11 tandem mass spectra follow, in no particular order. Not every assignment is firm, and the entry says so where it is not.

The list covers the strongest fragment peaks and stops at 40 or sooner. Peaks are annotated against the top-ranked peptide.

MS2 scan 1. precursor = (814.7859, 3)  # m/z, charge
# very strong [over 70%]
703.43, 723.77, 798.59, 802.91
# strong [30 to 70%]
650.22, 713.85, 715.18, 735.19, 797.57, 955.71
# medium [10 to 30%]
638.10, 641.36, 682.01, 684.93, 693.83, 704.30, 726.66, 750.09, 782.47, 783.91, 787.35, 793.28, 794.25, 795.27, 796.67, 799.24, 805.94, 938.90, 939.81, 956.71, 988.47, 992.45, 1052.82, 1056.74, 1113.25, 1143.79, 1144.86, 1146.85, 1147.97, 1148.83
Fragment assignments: y9 = 955.71 | y10 +T = 1056.74 | y11 +S = 1143.79 | y14 2+ +FGV = 723.77 | b9 = 938.90 | b13 2+ = 650.22 | b14 2+ +S = 693.83 | b20 2+ = 992.45 | b15-H2O 2+ = 735.19 | y11 13C = 1144.86
Peptide: QVTTKPIAVGFGVSTPEQAAQIAK selected as M+1 (likely)

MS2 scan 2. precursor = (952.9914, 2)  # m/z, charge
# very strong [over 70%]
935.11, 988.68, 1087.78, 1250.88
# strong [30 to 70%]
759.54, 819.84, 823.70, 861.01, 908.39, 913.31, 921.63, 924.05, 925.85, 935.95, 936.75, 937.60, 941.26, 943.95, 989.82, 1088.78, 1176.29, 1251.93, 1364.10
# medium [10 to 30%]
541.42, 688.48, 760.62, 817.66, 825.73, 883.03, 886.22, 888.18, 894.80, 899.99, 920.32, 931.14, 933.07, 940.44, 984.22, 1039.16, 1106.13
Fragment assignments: y6 = 688.48 | y7 +A = 759.54 | y9 +ND = 988.68 | y10 +V = 1087.78 | y11 +Y = 1250.88 | b8 = 817.66 | y5 or b6 = 541.42 | y12 or b13 = 1364.10 | precursor-H2O 2+ = 943.95 | y7 13C = 760.62 | y9 13C = 989.82 | y10 13C = 1088.78 | y11 13C = 1251.93
Peptide: LAAVADLYVNDAFGTAHR selected as M+1 (likely)

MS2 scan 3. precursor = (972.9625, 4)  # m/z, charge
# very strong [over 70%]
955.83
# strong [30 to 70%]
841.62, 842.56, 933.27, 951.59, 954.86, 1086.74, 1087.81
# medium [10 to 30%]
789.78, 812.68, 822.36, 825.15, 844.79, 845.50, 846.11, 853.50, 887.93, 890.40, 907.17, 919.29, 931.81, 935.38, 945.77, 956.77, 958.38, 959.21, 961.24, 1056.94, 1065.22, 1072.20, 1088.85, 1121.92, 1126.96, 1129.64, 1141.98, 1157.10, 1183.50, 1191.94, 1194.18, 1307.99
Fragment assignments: nothing assigned
Peptide: not identified

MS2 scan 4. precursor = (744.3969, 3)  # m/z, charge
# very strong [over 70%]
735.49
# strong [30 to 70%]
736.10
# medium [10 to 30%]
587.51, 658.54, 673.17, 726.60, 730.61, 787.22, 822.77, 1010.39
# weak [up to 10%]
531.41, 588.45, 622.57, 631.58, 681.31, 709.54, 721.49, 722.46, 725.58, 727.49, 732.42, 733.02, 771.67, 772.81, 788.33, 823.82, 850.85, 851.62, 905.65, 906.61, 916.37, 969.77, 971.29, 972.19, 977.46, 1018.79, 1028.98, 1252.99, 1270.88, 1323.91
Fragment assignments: y5 = 587.51 | y6 +A = 658.54 | y7 +L = 771.67 | y9 +VV = 969.77 | y12 +TTV = 1270.88 | b13 2+ = 631.58 | b14 2+ +V = 681.31 | b15 2+ +V = 730.61 | b16 2+ +L = 787.22 | b17 2+ +A = 822.77 | b20 2+ +GEL = 972.19 | b21 2+ +L = 1028.98 | b13-H2O 2+ = 622.57 | b15-H2O 2+ = 721.49 | y5 13C = 588.45
Peptide: SQDAEVGDGTTTVVVLAGELLR selected as M+1 (likely); alternatively SQ(+0.98)DAEVGDGTTTVVVLAGELLR (unlikely)
The 1 Da shift has two readings: isotope or deamidation.

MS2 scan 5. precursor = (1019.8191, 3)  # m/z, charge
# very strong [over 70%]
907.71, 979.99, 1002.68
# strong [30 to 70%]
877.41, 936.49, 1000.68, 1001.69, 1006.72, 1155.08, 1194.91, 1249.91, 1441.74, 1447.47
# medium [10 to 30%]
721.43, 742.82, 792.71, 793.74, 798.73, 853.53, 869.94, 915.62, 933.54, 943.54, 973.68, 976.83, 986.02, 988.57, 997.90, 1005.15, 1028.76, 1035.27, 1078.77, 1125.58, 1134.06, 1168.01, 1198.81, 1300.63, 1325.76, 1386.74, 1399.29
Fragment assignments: y6 = 721.43 | y7 +A = 792.71 | y8 +D = 907.71 | y9 +V = 1006.72 | b11 = 1198.81 | b26 2+ = 1399.29 | y19-H2O 2+ = 1035.27 | b8-H2O = 853.53
Peptide: TVDLNDVNVIDFAFDGADEVDASM(+15.99)NLIK selected as M+1 (possible)

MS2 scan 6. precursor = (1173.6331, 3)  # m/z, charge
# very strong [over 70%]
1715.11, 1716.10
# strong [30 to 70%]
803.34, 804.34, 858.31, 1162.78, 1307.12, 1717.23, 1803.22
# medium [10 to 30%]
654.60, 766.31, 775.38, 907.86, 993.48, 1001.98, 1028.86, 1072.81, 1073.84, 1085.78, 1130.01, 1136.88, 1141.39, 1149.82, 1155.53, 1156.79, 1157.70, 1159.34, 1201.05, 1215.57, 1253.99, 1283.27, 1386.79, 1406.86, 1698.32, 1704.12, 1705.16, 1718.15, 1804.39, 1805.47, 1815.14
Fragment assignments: y10 = 1072.81 | y14 2+ = 766.31 | y16 +PS = 1715.11 | y16 2+ = 858.31 | y17 2+ +V = 907.86 | y23 2+ = 1162.78 | b11 = 1136.88 | b17 2+ = 803.34 | b18 +V = 1704.12 | b19 +V = 1803.22 | b18 13C = 1705.16 | y16 13C = 1716.10 | b19 13C = 1804.39
Peptide: AILLADMAHISGLVAAGVVPSPFDVADVVTTTTHK selected as M+2 (probable)
PTMs: none
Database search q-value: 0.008

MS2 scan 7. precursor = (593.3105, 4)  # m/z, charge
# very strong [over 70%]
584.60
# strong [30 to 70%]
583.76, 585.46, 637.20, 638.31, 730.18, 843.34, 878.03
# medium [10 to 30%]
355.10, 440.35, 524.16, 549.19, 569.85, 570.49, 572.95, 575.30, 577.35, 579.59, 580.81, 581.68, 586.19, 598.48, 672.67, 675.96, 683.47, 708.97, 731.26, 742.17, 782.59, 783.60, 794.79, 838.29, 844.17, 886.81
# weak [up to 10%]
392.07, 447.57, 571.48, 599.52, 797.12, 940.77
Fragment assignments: y6 = 683.47 | y11 2+ = 637.20 | y12 2+ +A = 672.67 | y13 2+ +D = 730.18 | y15 2+ +SE = 838.29 | y16 2+ +P = 886.81 | b4 = 440.35 | b6 +SA = 598.48 | b8 2+ or y7 2+ = 392.07 | y7 or b8 = 782.59 | y14 2+ or b15 2+ = 794.79 | b6 13C = 599.52
Peptide: KVVISAPSEDAPM(+15.99)FVVGVNHEK selected as M+1 (probable)
PTMs: oxidation on M13
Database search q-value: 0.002

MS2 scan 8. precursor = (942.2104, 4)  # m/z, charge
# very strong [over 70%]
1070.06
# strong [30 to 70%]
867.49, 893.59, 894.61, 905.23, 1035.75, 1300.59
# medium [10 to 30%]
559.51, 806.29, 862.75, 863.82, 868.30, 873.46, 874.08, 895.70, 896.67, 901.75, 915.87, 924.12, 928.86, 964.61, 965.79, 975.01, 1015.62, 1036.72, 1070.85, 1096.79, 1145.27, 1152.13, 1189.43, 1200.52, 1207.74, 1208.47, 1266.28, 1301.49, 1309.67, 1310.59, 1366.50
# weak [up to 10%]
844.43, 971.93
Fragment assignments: y4 = 559.51 | y7 +GNY = 893.59 | y8 +A = 964.61 | y9 +A = 1035.75 | b18 2+ = 915.87 | b23 2+ = 1208.47 | b24 3+ +D = 844.43 | b25 3+ +S = 873.46 | b30 3+ = 1015.62 | y7 13C = 894.61 | y8 13C = 965.79 | y9 13C = 1036.72
Peptide: SLLEEQAVIVGGSNHSHATQDLQDSIAAGNYPEWK selected as M+1 (probable)
PTMs: none

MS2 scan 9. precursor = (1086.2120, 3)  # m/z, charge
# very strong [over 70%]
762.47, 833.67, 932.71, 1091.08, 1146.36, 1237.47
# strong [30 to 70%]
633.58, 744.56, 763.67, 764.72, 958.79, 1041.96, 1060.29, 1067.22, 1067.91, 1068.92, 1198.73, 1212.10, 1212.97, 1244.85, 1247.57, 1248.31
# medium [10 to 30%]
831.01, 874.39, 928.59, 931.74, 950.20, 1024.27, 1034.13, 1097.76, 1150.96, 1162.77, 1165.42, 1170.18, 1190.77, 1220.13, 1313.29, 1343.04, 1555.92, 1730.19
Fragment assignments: y5 = 633.58 | y6 +E = 762.47 | y7 +A = 833.67 | y8 +V = 932.71 | b8 = 874.39 | b9 +G = 931.74 | b17 = 1730.19 | b19 2+ +GE = 958.79 | b20 2+ +M = 1024.27 | b24 2+ = 1247.57 | y10-H2O = 1190.77
Peptide: TQDEEVGDGTTSVIILAGEMLYVAEPFLEK selected as M+2 (probable)
PTMs: none
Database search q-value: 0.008

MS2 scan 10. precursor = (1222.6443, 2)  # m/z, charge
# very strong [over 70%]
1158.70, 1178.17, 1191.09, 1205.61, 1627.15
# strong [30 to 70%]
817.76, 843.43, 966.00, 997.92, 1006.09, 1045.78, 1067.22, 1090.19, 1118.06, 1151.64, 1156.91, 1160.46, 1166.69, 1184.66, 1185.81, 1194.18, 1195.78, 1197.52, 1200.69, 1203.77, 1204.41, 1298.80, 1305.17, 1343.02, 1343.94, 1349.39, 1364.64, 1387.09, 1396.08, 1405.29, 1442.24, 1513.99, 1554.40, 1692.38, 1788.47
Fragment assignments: nothing assigned
Peptide: no confident match

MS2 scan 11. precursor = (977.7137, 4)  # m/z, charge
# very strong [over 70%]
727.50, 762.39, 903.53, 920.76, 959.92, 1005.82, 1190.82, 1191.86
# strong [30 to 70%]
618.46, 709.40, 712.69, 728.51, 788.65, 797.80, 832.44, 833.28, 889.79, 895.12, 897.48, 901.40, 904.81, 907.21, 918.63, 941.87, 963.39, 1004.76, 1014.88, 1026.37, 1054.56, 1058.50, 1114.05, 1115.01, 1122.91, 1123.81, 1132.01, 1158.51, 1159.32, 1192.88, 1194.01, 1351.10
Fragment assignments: y5 = 618.46 | y7 +GL = 788.65 | y8 +D = 903.53 | y9 +T = 1004.76 | y10 +W = 1190.82 | y19 2+ = 1058.50 | y20 2+ +E = 1122.91 | y21 2+ +A = 1158.51 | y22 2+ +A = 1194.01 | b7 = 727.50 | b19 2+ = 897.48 | b24 2+ = 1114.05 | b7 13C = 728.51 | y10 13C = 1191.86
Peptide: M(+15.99)TPQPGVPAEEAGAAVAAESSTGTW(+3.99)TTVWTDGLTNLDR (unlikely)

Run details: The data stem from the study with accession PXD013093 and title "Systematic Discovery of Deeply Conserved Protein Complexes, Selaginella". The sample comes from Selaginella moellendorffii. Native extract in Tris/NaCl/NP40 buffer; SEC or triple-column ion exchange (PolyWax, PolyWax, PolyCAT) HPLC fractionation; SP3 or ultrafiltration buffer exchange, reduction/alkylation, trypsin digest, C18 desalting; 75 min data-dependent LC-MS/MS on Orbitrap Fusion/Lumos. The protease here was trypsin. Data were collected on Orbitrap Fusion Lumos. The fragment scans are low resolution (about ±0.5 m/z).